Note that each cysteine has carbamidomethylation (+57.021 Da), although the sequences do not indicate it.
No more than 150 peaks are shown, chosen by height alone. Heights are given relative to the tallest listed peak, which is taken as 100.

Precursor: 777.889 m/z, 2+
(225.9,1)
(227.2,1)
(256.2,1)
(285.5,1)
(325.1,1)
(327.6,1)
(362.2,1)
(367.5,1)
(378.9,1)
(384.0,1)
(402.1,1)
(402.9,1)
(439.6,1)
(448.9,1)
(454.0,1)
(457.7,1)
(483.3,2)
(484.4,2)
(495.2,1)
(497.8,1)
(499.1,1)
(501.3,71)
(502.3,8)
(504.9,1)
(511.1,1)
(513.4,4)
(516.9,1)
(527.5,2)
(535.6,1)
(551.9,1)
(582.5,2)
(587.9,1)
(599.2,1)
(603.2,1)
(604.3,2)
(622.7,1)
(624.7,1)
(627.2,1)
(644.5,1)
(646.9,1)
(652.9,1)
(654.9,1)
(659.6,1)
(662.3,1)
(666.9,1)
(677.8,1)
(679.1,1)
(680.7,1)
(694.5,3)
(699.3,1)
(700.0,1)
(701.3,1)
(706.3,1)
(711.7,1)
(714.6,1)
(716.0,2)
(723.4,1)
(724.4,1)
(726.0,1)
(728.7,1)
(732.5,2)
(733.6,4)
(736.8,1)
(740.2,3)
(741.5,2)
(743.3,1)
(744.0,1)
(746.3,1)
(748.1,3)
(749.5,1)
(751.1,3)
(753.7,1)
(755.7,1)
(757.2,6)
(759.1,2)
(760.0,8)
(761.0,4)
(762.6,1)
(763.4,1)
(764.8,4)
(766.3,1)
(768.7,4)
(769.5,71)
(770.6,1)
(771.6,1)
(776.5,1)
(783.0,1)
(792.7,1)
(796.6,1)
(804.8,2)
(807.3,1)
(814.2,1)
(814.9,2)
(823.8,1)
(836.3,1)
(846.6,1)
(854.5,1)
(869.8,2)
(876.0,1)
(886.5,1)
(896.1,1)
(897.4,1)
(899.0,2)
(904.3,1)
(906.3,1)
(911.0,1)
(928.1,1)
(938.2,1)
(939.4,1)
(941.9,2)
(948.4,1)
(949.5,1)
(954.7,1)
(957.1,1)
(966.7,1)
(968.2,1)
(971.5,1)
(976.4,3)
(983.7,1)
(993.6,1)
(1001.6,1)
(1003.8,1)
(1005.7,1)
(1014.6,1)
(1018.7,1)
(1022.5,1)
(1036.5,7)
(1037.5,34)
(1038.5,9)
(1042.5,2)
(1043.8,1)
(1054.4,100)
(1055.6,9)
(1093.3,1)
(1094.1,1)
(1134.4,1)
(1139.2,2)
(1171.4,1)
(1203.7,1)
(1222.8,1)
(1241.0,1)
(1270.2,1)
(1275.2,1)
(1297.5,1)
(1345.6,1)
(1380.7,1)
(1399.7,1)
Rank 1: QRVENNPTDPQTR, probability 90%
Elemental formula: C62H103N23O24; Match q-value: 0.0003; Protein match: Tetratricopeptide repeat protein (Amuc_1443, B2UKZ2); Protein positions: 333-345; Protein's organism: Akkermansia muciniphila; Residues whose order the peaks leave open: Q1-E4, N5-D9, P10-R13
Peak annotations:
ion	m/z
y4	501.3
y9	1042.5
b4	513.4
b9	1054.4
y4-NH3	484.4
b9-H2O	1036.5
b9-NH3	1037.5
y4 13C	502.3
b9-NH3 13C	1038.5
b9 13C	1055.6

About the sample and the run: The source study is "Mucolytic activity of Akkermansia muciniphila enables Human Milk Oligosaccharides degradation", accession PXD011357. This one is from Akkermansia muciniphila ATCC BAA-835. Experimental condition: strain: Muc T (ATCC BAA-835); material: cells; genotype: wild type; medium: basal medium with 0.5% purified mucin; time: 15 h. The sample was digested using trypsin. How were the spectra acquired? On LTQ Orbitrap, using CID. Expect fragment mass errors of up to 0.5 m/z.